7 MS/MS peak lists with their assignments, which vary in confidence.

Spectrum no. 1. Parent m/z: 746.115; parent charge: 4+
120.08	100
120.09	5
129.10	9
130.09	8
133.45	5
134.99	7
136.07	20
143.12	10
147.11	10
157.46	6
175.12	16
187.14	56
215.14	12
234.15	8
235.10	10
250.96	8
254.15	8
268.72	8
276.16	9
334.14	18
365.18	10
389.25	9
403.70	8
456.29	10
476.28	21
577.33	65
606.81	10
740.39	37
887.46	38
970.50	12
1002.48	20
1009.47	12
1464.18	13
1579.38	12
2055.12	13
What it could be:
1. TLSSSTQASLEIDSLFEGIDFYTSITR: uncertain
2. TLSSSTQATLEIDSLFEGVDFYTSITR: uncertain
Explained peaks for the first candidate:
120.08	100	F immonium
120.09	5	unknown
129.10	9	unknown
130.09	8	unknown
133.45	5	unknown
134.99	7	unknown
136.07	20	Y immonium
143.12	10	unknown
147.11	10	unknown
157.46	6	unknown
175.12	16	y1
187.14	56	a2
215.14	12	b2
234.15	8	unknown
235.10	10	unknown
250.96	8	unknown
254.15	8	unknown
268.72	8	unknown
276.16	9	y2
334.14	18	int(FEG)
365.18	10	unknown
389.25	9	y3
403.70	8	unknown
456.29	10	unknown
476.28	21	y4
577.33	65	y5
606.81	10	unknown
740.39	37	y6
887.46	38	y7
970.50	12	unknown
1002.48	20	y8
1009.47	12	unknown
1464.18	13	unknown
1579.38	12	unknown
2055.12	13	unknown

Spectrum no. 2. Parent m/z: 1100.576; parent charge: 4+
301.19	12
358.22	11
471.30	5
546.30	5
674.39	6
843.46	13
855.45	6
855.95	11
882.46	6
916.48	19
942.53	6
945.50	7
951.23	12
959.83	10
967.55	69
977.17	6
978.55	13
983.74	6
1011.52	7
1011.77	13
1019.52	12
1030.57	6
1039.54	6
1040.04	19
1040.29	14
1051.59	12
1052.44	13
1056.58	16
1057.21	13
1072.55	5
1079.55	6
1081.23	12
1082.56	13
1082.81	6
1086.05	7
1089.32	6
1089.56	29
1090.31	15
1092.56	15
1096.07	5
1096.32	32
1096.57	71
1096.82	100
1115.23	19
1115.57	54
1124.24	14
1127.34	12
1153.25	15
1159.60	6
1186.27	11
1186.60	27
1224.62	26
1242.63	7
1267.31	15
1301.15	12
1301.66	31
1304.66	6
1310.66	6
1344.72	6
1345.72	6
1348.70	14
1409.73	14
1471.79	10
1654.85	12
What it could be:
1. LMLLEKDVNPGGKEETPGQRPAVTETHQLAELNEKKNER: probable
Molecular formula: C187H312N56O64S; Protein's organism: Homo sapiens
Explained peaks:
301.19	12	unknown
358.22	11	b3
471.30	5	b4
546.30	5	y4
674.39	6	y5
843.46	13	b7
855.45	6	y14 2+
855.95	11	y14 2+ M+1
882.46	6	y23 3+
916.48	19	unknown
942.53	6	b8
945.50	7	unknown
951.23	12	unknown
959.83	10	unknown
967.55	69	unknown
977.17	6	unknown
978.55	13	unknown
983.74	6	unknown
1011.52	7	y17-NH3 2+
1011.77	13	unknown
1019.52	12	b28 3+
1030.57	6	y8
1039.54	6	b9-NH3
1040.04	19	unknown
1040.29	14	unknown
1051.59	12	unknown
1052.44	13	unknown
1056.58	16	b9
1057.21	13	b29 3+
1072.55	5	unknown
1079.55	6	unknown
1081.23	12	unknown
1082.56	13	unknown
1082.81	6	unknown
1086.05	7	unknown
1089.32	6	unknown
1089.56	29	unknown
1090.31	15	unknown
1092.56	15	unknown
1096.07	5	precursor-H2O 4+
1096.32	32	precursor-NH3 4+
1096.57	71	precursor-NH3 4+ M+1
1096.82	100	precursor-NH3 4+ M+2
1115.23	19	y30 3+
1115.57	54	y30 3+ M+1
1124.24	14	unknown
1127.34	12	unknown
1153.25	15	y31 3+
1159.60	6	y9
1186.27	11	y32 3+
1186.60	27	y32 3+ M+1
1224.62	26	y33 3+
1242.63	7	b34 3+
1267.31	15	y34 3+
1301.15	12	unknown
1301.66	31	unknown
1304.66	6	unknown
1310.66	6	unknown
1344.72	6	unknown
1345.72	6	unknown
1348.70	14	unknown
1409.73	14	unknown
1471.79	10	y12
1654.85	12	unknown

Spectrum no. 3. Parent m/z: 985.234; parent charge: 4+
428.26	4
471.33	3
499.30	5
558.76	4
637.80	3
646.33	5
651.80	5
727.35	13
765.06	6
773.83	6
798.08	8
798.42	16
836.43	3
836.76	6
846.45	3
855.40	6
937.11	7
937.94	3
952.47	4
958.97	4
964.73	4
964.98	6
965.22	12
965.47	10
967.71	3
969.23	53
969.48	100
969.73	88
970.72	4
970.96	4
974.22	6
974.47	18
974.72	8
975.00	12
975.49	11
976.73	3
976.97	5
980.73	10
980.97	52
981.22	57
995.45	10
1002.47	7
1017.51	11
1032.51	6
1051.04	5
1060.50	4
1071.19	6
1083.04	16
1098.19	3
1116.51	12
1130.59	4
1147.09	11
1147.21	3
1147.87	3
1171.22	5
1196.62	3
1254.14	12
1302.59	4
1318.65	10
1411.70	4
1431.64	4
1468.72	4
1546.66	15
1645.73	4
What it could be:
1. GGVRGGQDQFNWEDVKTDKQRENYLGNSLM[+15.9949]APVGR: secure
Molecular formula: C167H261N53O56S; Protein's organism: Homo sapiens
Explained peaks:
428.26	4	y4
471.33	3	unknown
499.30	5	y5
558.76	4	b11 2+
637.80	3	unknown
646.33	5	y6
651.80	5	b12 2+
727.35	13	b8
765.06	6	y20 3+
773.83	6	b14 2+
798.08	8	y21 3+
798.42	16	y21 3+ M+1
836.43	3	y22 3+
836.76	6	y22 3+ M+1
846.45	3	y8
855.40	6	b9
937.11	7	unknown
937.94	3	b17 2+
952.47	4	unknown
958.97	4	unknown
964.73	4	unknown
964.98	6	unknown
965.22	12	unknown
965.47	10	unknown
967.71	3	unknown
969.23	53	precursor-CH4SO 4+
969.48	100	precursor-CH4SO 4+ M+1
969.73	88	precursor-CH4SO 4+ M+2
970.72	4	unknown
970.96	4	unknown
974.22	6	unknown
974.47	18	b25 3+
974.72	8	unknown
975.00	12	y17 2+
975.49	11	unknown
976.73	3	unknown
976.97	5	unknown
980.73	10	precursor-H2O 4+
980.97	52	precursor-NH3 4+
981.22	57	precursor-NH3 4+ M+1
995.45	10	b18 2+
1002.47	7	b10
1017.51	11	y10
1032.51	6	y18 2+
1051.04	5	y19-CH4SO 2+
1060.50	4	b28 3+
1071.19	6	y27 3+
1083.04	16	y19 2+
1098.19	3	b29 3+
1116.51	12	b11
1130.59	4	y11
1147.09	11	y20 2+
1147.21	3	b30 3+
1147.87	3	unknown
1171.22	5	y30 3+
1196.62	3	y21 2+
1254.14	12	y22 2+
1302.59	4	b12
1318.65	10	y23 2+
1411.70	4	y24 2+
1431.64	4	b13
1468.72	4	y25 2+
1546.66	15	b14
1645.73	4	b15

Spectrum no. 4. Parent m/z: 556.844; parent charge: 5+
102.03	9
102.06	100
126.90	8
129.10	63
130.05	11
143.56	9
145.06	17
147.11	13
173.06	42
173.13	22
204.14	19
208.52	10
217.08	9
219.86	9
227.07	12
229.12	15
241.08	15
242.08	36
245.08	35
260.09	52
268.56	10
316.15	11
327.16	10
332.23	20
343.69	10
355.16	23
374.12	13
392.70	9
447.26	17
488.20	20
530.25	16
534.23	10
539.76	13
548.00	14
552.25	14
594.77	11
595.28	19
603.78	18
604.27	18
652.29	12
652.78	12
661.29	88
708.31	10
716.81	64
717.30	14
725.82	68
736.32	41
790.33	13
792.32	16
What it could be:
1. N[+0.9840]GSLDSPGKQDTEEDEEEDEKDKGK: probable
Molecular formula: C110H174N30O54; Protein's organism: Homo sapiens
Explained peaks:
102.03	9	unknown
102.06	100	E immonium
126.90	8	unknown
129.10	63	y1-H2O
130.05	11	unknown
143.56	9	unknown
145.06	17	a2
147.11	13	y1
173.06	42	b2
173.13	22	unknown
204.14	19	y2
208.52	10	unknown
217.08	9	int(DT)
219.86	9	unknown
227.07	12	int(ED-H2O)
229.12	15	int(LD)
241.08	15	unknown
242.08	36	b3-H2O
245.08	35	int(ED)
260.09	52	b3
268.56	10	unknown
316.15	11	int(SLD)
327.16	10	unknown
332.23	20	y3
343.69	10	y6-H2O 2+
355.16	23	b4-H2O
374.12	13	int(EED)
392.70	9	unknown
447.26	17	y4
488.20	20	b5
530.25	16	y9-H2O 2+
534.23	10	unknown
539.76	13	unknown
548.00	14	unknown
552.25	14	unknown
594.77	11	y10-H2O 2+
595.28	19	y10-NH3 2+
603.78	18	y10 2+
604.27	18	unknown
652.29	12	y11-H2O 2+
652.78	12	y11-NH3 2+
661.29	88	y11 2+
708.31	10	unknown
716.81	64	y12-H2O 2+
717.30	14	y12-NH3 2+
725.82	68	y12 2+
736.32	41	unknown
790.33	13	y13 2+
792.32	16	unknown

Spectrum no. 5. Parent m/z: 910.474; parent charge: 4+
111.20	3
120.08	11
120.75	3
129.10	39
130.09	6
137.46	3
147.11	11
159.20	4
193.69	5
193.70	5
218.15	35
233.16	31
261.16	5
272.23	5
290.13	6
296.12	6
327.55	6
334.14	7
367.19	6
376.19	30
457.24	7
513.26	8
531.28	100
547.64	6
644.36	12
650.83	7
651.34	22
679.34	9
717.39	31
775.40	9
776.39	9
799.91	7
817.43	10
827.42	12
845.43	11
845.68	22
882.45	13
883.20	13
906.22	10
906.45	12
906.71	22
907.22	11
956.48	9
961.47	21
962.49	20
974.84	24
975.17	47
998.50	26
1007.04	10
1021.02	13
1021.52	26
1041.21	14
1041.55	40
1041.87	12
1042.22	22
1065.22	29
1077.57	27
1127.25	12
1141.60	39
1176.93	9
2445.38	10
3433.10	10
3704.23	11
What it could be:
1. IFDAAKAPIQWEERNVTAIQGPGGKWMIPSEAK: probable
Molecular formula: C165H256N44O47S; Protein's organism: Homo sapiens
Explained peaks:
111.20	3	unknown
120.08	11	F immonium
120.75	3	unknown
129.10	39	y1-H2O
130.09	6	y1-NH3
137.46	3	unknown
147.11	11	y1
159.20	4	unknown
193.69	5	unknown
193.70	5	unknown
218.15	35	y2
233.16	31	a2
261.16	5	b2
272.23	5	unknown
290.13	6	unknown
296.12	6	unknown
327.55	6	unknown
334.14	7	int(FDA)
367.19	6	unknown
376.19	30	b3
457.24	7	unknown
513.26	8	y5-H2O
531.28	100	y5
547.64	6	unknown
644.36	12	y6
650.83	7	y12 2+
651.34	22	unknown
679.34	9	y13 2+
717.39	31	b7
775.40	9	y7
776.39	9	unknown
799.91	7	y15 2+
817.43	10	unknown
827.42	12	unknown
845.43	11	y31 4+
845.68	22	y31 4+ M+1
882.45	13	unknown
883.20	13	unknown
906.22	10	precursor-NH3 4+
906.45	12	unknown
906.71	22	unknown
907.22	11	unknown
956.48	9	unknown
961.47	21	y8
962.49	20	unknown
974.84	24	y26 3+
975.17	47	y26 3+ M+1
998.50	26	y27 3+
1007.04	10	unknown
1021.02	13	b18 2+
1021.52	26	b18 2+ M+1
1041.21	14	y28 3+
1041.55	40	y28 3+ M+1
1041.87	12	unknown
1042.22	22	unknown
1065.22	29	unknown
1077.57	27	b19 2+
1127.25	12	unknown
1141.60	39	b20 2+
1176.93	9	unknown
2445.38	10	unknown
3433.10	10	unknown
3704.23	11	unknown

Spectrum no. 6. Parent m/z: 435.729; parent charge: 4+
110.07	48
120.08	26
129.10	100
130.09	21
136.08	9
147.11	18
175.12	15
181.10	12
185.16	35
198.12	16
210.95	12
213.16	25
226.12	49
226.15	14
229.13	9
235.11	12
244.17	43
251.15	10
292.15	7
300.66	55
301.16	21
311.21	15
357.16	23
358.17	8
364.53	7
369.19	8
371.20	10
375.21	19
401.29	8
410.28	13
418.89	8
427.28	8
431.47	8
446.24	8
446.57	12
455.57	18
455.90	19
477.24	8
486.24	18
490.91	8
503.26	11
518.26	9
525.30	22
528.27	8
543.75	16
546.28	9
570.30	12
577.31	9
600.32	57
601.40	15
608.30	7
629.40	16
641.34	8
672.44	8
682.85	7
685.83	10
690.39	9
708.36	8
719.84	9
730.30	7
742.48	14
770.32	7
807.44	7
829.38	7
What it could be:
1. [+42.0106]-GVIVDKDFSHPQMPK: probable
Molecular formula: C78H122N20O23S; Protein's organism: Homo sapiens
Explained peaks:
110.07	48	H immonium
120.08	26	F immonium
129.10	100	y1-H2O
130.09	21	y1-NH3
136.08	9	unknown
147.11	18	y1
175.12	15	unknown
181.10	12	b2-H2O
185.16	35	unknown
198.12	16	unknown
210.95	12	unknown
213.16	25	unknown
226.12	49	unknown
226.15	14	y2-H2O
229.13	9	unknown
235.11	12	unknown
244.17	43	y2
251.15	10	unknown
292.15	7	y5-NH3 2+
300.66	55	y5 2+
301.16	21	unknown
311.21	15	unknown
357.16	23	int(PQM)
358.17	8	unknown
364.53	7	unknown
369.19	8	y6 2+
371.20	10	unknown
375.21	19	y3
401.29	8	unknown
410.28	13	unknown
418.89	8	unknown
427.28	8	unknown
431.47	8	unknown
446.24	8	unknown
446.57	12	unknown
455.57	18	unknown
455.90	19	unknown
477.24	8	y8-H2O 2+
486.24	18	y8 2+
490.91	8	unknown
503.26	11	y4
518.26	9	unknown
525.30	22	unknown
528.27	8	unknown
543.75	16	y9 2+
546.28	9	unknown
570.30	12	unknown
577.31	9	unknown
600.32	57	y5
601.40	15	unknown
608.30	7	unknown
629.40	16	unknown
641.34	8	unknown
672.44	8	unknown
682.85	7	unknown
685.83	10	unknown
690.39	9	unknown
708.36	8	unknown
719.84	9	unknown
730.30	7	unknown
742.48	14	unknown
770.32	7	unknown
807.44	7	unknown
829.38	7	unknown

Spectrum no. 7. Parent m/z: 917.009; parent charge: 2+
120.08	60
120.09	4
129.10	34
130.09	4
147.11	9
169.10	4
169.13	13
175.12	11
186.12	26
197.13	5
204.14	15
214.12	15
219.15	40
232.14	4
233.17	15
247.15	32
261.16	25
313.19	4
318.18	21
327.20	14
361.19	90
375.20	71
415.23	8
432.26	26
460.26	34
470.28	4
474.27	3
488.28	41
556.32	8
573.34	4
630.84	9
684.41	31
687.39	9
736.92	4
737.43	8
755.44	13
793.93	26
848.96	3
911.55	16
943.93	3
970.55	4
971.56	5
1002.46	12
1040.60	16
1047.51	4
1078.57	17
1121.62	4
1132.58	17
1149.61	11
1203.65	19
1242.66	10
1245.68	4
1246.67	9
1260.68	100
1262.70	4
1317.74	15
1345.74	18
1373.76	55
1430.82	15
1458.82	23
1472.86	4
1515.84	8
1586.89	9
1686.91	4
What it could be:
1. FVNVLGYERAPVIGGGGK: secure
Molecular formula: C84H133N23O23; Protein's organism: Homo sapiens
Explained peaks:
120.08	60	F immonium
120.09	4	unknown
129.10	34	y1-H2O
130.09	4	y1-NH3
147.11	9	y1
169.10	4	int(AP)
169.13	13	int(PV-CO)
175.12	11	unknown
186.12	26	y2-H2O
197.13	5	int(PV)
204.14	15	y2
214.12	15	int(VN)
219.15	40	a2
232.14	4	unknown
233.17	15	unknown
247.15	32	b2
261.16	25	y3
313.19	4	int(VNV)
318.18	21	y4
327.20	14	int(NVL)
361.19	90	b3
375.20	71	y5
415.23	8	unknown
432.26	26	a4
460.26	34	b4
470.28	4	unknown
474.27	3	unknown
488.28	41	y6
556.32	8	b5-NH3
573.34	4	b5
630.84	9	y13 2+
684.41	31	y8
687.39	9	y14 2+
736.92	4	y15 2+
737.43	8	unknown
755.44	13	y9
793.93	26	y16 2+
848.96	3	unknown
911.55	16	y10
943.93	3	unknown
970.55	4	unknown
971.56	5	unknown
1002.46	12	unknown
1040.60	16	y11
1047.51	4	unknown
1078.57	17	b9
1121.62	4	a10
1132.58	17	b10-NH3
1149.61	11	b10
1203.65	19	y12
1242.66	10	y13-H2O
1245.68	4	unknown
1246.67	9	b11
1260.68	100	y13
1262.70	4	unknown
1317.74	15	a12
1345.74	18	b12
1373.76	55	y14
1430.82	15	a13
1458.82	23	b13
1472.86	4	unknown
1515.84	8	b14
1586.89	9	y16
1686.91	4	b17

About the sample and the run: The material is from Homo sapiens. Peptides were produced with trypsin as the protease. The data were collected using HCD fragmentation.